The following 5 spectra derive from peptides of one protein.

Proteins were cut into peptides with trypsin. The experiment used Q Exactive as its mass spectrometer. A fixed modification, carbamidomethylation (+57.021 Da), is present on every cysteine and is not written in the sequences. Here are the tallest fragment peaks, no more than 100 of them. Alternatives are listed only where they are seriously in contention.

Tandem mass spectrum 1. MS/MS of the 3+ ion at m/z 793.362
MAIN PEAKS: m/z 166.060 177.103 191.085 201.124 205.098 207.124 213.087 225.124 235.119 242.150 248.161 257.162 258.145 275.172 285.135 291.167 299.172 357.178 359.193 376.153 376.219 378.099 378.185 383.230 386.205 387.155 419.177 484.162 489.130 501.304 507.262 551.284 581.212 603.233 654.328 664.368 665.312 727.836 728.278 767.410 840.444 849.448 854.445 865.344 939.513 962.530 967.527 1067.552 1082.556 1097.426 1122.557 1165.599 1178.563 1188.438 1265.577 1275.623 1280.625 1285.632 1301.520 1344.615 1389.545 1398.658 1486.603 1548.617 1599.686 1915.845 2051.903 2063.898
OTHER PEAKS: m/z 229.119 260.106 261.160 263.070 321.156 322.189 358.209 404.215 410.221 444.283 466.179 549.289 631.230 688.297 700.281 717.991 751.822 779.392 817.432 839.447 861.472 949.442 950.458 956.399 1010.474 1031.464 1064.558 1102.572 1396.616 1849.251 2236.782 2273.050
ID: LDPHCADFHYCIGQLFEQK
Estimated confidence: high, 99%
Not ruled out: nothing close
What each peak is:
y2	275.17
y3	404.22
y4	551.28
y5	664.37
y7	849.45
y8	962.53
y9	1122.56
y10	1285.63
y15	1915.85
b2	229.12
b8	956.40
y2-H2O	257.16
y2-NH3	258.15
y3-H2O	386.21
a2	201.12
Likely also present: SMTSGTGSFEMSFDHYDPISGK (3+), giving y3 291.17, y5 501.30, y7 779.39, y11 1265.58, y12 1396.62

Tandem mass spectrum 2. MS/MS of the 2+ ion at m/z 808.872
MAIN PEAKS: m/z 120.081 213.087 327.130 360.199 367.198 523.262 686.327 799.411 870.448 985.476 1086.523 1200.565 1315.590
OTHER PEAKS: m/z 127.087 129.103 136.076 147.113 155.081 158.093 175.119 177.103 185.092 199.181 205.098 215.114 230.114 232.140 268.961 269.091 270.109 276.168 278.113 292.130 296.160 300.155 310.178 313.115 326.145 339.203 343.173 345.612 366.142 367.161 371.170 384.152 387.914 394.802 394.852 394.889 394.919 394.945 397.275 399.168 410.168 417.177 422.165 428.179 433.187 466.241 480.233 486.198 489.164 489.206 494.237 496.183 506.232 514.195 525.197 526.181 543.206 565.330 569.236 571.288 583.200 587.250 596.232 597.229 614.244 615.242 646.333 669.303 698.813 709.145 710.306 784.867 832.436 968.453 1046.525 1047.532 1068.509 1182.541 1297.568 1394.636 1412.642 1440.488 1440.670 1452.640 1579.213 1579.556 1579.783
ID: FGPDNTDALYYQGR
Estimated confidence: high, 99%
Not ruled out: nothing close
What each peak is:
y1	175.12
y2	232.14
y3	360.20
y4	523.26
y5	686.33
y6	799.41
y7	870.45
y8	985.48
y9	1086.52
y10	1200.57
y11	1315.59
y12	1412.64
b2	205.10
b4	417.18
y1-NH3	158.09
y2-NH3	215.11
y3-NH3	343.17
y4-NH3	506.23
y5-NH3	669.30
y8-NH3	968.45
y9-H2O	1068.51
y12-H2O	1394.64
y13-NH3	1452.64
b4-H2O	399.17
b5-NH3	514.20
b6-NH3	615.24
a2	177.10
int. GP-CO	127.09
int. GP	155.08
int. PD-CO	185.09
int. PD	213.09
int. GPD	270.11
int. YQ	292.13
int. DAL	300.16
int. PDN	327.13
int. GPDN	384.15
int. PDNT	428.18
int. PDNTD	543.21
int. PDNTDA	614.24
F immonium	120.08
Y immonium	136.08

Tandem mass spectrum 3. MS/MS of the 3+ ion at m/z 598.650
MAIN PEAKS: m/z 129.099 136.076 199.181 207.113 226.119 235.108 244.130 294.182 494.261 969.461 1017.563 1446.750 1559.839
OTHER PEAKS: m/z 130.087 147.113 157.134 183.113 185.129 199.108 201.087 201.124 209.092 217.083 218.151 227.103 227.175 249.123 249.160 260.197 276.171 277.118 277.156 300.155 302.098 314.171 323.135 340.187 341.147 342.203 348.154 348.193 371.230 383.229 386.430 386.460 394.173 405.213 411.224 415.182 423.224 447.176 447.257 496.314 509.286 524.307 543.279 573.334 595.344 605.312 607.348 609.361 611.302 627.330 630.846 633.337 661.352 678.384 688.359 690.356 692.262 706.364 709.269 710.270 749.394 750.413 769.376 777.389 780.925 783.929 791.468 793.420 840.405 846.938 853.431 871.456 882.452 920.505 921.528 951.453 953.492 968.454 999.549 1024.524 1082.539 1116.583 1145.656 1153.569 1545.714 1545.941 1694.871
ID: AYLADDKPELALAEFK
Estimated confidence: high, 99%
Not ruled out: nothing close
What each peak is:
y1	147.11
y2	294.18
y3	423.22
y4	494.26
y5	607.35
y6	678.38
y7	791.47
y8	920.51
y9	1017.56
y9²⁺	509.29
y10	1145.66
y10²⁺	573.33
y11²⁺	630.85
y12²⁺	688.36
y13	1446.75
y14	1559.84
b2	235.11
b3	348.19
y1-NH3	130.09
y2-H2O	276.17
y2-NH3	277.16
y3-H2O	405.21
y6-NH3	661.35
y9-H2O	999.55
y15-NH3²⁺	853.43
a2	207.11
int. LA-CO	157.13
int. LA	185.13
int. PE-CO	199.11
int. AE	201.09
int. PE-H2O	209.09
int. PE	227.10
int. DK	244.13
int. EF-CO	249.12
int. EF	277.12
int. LAD	300.16
int. ADD	302.10
int. ELA	314.17
int. PEL	340.19
int. AEF	348.15
int. PELA	411.22
int. LADD	415.18
int. PELAL	524.31
int. PELALA	595.34
Y immonium	136.08
Likely also present: LLDFTTDEIK (2+), giving b2 227.18, y2 260.20, b3 342.20, y5 605.31, y6 706.36, y8 968.45

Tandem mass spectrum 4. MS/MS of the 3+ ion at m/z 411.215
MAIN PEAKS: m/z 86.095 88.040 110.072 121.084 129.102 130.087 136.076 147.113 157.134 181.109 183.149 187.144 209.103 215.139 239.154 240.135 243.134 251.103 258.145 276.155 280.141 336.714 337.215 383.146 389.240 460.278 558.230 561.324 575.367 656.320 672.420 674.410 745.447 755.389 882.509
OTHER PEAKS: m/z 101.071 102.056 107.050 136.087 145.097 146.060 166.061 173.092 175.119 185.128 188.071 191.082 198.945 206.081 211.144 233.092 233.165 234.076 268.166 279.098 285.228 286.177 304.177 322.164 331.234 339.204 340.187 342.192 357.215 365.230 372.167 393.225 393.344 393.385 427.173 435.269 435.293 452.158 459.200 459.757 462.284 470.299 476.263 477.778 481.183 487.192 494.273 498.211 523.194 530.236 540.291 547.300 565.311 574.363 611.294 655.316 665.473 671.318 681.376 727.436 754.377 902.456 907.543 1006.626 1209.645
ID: DYAHALTALEK
Estimated confidence: high, 99%
Not ruled out: nothing close
What each peak is:
y1	147.11
y2	276.16
y3	389.24
y4	460.28
y5	561.32
y6	674.41
y7	745.45
y8	882.51
b2	279.10
b4	487.19
b5	558.23
b6	671.32
y1-H2O	129.10
y1-NH3	130.09
y2-H2O	258.15
y7-H2O	727.44
a1	88.04
a2	251.10
a4	459.20
a5	530.24
int. TA-CO	145.10
int. AL-CO	157.13
int. TA	173.09
int. AH-CO	181.11
int. AL	185.13
int. LT-CO	187.14
int. AH	209.10
int. LT	215.14
int. LE	243.13
int. ALT-H2O	268.17
int. AHA	280.14
int. ALT	286.18
int. ALTA	357.22
int. YAH	372.17
int. AHAL	393.23
L/I immonium	86.10
E immonium	102.06
H immonium	110.07
Y immonium	136.08

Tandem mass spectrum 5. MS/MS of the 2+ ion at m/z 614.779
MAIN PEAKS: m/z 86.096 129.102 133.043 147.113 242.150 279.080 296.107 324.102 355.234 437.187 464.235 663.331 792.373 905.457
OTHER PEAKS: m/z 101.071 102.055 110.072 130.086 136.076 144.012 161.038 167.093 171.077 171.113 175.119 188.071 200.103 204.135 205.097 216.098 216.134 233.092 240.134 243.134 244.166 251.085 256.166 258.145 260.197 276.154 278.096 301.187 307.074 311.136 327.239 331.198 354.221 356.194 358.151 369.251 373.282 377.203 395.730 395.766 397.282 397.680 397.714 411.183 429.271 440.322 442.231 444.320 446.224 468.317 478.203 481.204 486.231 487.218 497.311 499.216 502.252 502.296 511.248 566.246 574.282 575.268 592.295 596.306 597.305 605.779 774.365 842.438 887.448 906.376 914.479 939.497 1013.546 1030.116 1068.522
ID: CYLEAQSTEK
Estimated confidence: high, 99%
Not ruled out: nothing close
What each peak is:
y1	147.11
y2	276.15
y3	377.20
y4	464.24
y5	592.30
y6	663.33
y7	792.37
y8	905.46
y9	1068.52
b2	324.10
b3	437.19
y1-H2O	129.10
y1-NH3	130.09
y2-H2O	258.15
y4-H2O	446.22
y5-H2O	574.28
y5-NH3	575.27
y7-H2O	774.37
y8-H2O	887.45
a1	133.04
a2	296.11
precursor-H2O²⁺	605.78
int. AQ	200.10
int. QS	216.10
int. LE	243.13
int. LEAQ	442.23
L/I immonium	86.10
Q immonium	101.07
E immonium	102.06
Y immonium	136.08

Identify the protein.
Tetratricopeptide repeat protein (FUT82_07440, A0A0B7H114, Treponema phagedenis).

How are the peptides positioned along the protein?
AYLADDKPELALAEFK (73-88), LDPHCADFHYCIGQLFEQK (132-150), FGPDNTDALYYQGR (200-213), DYAHALTALEK (220-230), CYLEAQSTEK (248-257).

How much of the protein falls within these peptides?
15% of the sequence (70 out of 460 residues).